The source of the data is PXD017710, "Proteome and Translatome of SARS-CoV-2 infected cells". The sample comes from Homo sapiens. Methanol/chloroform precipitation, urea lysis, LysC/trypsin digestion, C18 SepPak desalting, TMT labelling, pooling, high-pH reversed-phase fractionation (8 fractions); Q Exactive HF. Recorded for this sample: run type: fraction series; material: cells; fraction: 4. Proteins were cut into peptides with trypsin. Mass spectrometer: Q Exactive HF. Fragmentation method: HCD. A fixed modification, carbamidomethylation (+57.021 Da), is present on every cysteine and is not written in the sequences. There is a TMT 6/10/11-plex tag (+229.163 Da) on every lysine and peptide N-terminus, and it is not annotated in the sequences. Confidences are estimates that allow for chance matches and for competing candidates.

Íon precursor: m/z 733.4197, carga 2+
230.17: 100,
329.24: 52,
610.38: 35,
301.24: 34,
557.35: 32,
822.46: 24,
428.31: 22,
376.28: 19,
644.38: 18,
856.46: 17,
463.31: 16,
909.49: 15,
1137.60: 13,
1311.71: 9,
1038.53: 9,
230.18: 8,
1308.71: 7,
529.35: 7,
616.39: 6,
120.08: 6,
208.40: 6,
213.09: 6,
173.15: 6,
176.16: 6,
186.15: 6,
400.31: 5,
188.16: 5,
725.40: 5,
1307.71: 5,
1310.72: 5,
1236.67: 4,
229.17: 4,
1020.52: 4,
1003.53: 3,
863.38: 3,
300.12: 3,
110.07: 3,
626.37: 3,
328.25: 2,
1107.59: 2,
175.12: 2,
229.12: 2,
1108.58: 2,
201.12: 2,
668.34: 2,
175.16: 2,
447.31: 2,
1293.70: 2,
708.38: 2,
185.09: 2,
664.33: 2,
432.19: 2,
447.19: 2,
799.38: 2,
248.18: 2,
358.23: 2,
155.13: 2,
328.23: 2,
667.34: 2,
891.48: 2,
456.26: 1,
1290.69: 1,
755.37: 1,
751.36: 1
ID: VVESPDFSK
Conf.: 99%
Modifications: only the fixed ones
Elemental formula: C61[13C]8H110N12[15N]2O20
Matched intensity: 81%
Bond coverage: 8 of 8
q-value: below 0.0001
Protein's organism: Homo sapiens
Neutral mass: 1464.825 Da
Stretches of unproven order: none
Marked peaks: whole tag 230.17, b1 329.24, y3 610.38, a1 301.24, b3 557.35, y5 822.46, b2 428.31, y1 376.28, b4 644.38, b6 856.46, y2 463.31, y6 909.49, y8 1137.60, y7 1038.53, a3 529.35, a4 616.39, F immonium 120.08, int. PD 213.09, a2 400.31, y4 725.40, y7-H2O 1020.52, b7 1003.53, int. SPD 300.12, b4-H2O 626.37, int. VE 229.12, int. VE-CO 201.12, y4-NH3 708.38, int. SP 185.09, int. SPDF 447.19, y6-H2O 891.48